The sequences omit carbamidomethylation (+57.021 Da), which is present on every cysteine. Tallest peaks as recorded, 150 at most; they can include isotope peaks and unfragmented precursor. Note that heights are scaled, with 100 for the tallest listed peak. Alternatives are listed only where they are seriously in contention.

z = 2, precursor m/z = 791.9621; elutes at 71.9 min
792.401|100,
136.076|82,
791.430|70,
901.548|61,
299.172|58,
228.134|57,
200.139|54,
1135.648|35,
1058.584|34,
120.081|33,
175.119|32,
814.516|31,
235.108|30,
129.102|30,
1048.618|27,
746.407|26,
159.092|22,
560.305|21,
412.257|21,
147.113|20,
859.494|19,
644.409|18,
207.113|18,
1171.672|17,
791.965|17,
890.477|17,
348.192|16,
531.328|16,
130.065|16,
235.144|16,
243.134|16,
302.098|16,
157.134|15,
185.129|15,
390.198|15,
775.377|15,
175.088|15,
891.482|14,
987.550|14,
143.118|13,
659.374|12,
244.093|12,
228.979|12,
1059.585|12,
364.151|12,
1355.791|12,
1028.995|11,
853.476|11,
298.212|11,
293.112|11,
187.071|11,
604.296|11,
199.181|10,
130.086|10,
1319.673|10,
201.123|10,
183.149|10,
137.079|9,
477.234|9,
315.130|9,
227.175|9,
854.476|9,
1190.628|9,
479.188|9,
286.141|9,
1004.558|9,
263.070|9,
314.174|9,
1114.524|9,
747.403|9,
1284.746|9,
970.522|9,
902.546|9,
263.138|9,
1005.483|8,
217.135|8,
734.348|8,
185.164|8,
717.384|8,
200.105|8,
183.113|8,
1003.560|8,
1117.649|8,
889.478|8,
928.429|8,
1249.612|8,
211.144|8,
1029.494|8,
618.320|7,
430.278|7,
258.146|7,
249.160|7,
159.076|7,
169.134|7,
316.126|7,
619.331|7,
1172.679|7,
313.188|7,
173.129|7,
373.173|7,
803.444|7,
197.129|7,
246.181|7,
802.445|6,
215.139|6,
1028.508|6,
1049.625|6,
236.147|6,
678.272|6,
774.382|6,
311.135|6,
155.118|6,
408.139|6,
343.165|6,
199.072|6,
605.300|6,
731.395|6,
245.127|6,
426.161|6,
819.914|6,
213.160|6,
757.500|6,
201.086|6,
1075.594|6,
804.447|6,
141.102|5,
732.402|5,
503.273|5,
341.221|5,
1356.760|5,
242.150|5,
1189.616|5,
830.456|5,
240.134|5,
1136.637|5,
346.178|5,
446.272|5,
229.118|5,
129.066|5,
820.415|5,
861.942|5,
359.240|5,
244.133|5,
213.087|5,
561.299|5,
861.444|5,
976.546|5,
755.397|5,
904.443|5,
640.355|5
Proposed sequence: NIALLAQISVGINEK
Estimated confidence: 99%
Formula: C70H123N19O22
Theoretical neutral mass: 1581.9090 Da
Mass error: +0.4 ppm
Intensity explained: 26%
Cleavages seen: 11 of 14
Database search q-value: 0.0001
Order not shown by the fragments: N1-I2, G11-I12, N13-E14
Peak annotations: y1 at 147.113, y3 at 390.198, y5 at 560.305, y6 at 659.374, y7 at 746.407, y8 at 859.494, y9 at 987.550, y10 at 1058.584, y11 at 1171.672, y12 at 1284.746, y13 at 1355.791, b2 at 228.134, b3 at 299.172, b4 at 412.257, y1-18 at 129.102, y1-17 at 130.086, y2-18 at 258.146, y3-17 at 373.173, y9-17 at 970.522, a2 at 200.139, parent^2 at 791.965, int. IAL at 298.212, int. LAQ at 313.188, y10 13C at 1059.585, y11 13C at 1172.679
Probably co-isolated: GEDM(ox)SFSGLLTAALR, charge 2, m/z 792.39; its peaks: y1 at 175.119, b2 at 187.071, b3 at 302.098, y3 at 359.240, y4 at 430.278, y5 at 531.328, y6 at 644.409, y7 at 757.500, y8 at 814.516, y9 at 901.548, y10 at 1048.618, y11 at 1135.648

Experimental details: The sample: organism: Metallosphaera javensis; material: whole cells; treatment: none (host monoculture). Proteolysis was carried out with trypsin. Instrument = Orbitrap Exploris 480; fragmentation = HCD.